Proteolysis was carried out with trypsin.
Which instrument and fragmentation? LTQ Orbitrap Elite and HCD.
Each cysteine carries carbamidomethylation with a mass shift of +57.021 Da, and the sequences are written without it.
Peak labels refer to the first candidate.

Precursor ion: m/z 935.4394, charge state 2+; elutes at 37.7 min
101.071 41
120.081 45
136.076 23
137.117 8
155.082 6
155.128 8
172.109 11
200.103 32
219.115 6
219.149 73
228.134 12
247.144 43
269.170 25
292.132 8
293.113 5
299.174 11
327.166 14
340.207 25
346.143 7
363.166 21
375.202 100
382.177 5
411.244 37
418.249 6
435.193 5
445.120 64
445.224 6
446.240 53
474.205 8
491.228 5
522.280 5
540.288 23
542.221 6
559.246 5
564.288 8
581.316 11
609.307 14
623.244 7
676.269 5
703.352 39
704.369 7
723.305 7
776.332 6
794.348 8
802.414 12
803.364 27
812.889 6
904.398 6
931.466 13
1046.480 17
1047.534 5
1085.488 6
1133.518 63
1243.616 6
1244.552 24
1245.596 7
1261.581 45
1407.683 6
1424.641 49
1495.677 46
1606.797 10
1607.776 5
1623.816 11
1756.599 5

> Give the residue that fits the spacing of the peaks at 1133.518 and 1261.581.
The separation is 128.063, consistent with glutamine (Q) at residue mass 128.059.

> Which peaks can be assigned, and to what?
Imm-Q = 101.071 | Imm-F = 120.081 | Imm-Y = 136.076 | y1-H2O = 137.117 | y1 = 155.128 | int. QA-CO = 172.109 | int. QA = 200.103 | a2 = 219.149 | int. VQ = 228.134 | b2 = 247.144 | y2 = 269.170 | int. YE = 293.113 | int. VQA = 299.174 | y3 = 340.207 | int. QAY = 363.166 | b3 = 375.202 | y4 = 411.244 | b4 = 446.240 | int. QAYQ = 491.228 | y5-H2O = 522.280 | y5 = 540.288 | b5 = 609.307 | y6 = 703.352 | y7 = 802.414 | y14-H2O++ = 803.364 | y8 = 931.466 | y9 = 1046.480 | y10 = 1133.518 | y11-NH3 = 1244.552 | y11 = 1261.581 | y12 = 1424.641 | y13 = 1495.677

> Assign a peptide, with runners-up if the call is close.
FVQAYQSDEVYEAANK[+8.0142]
Estimated confidence: 99%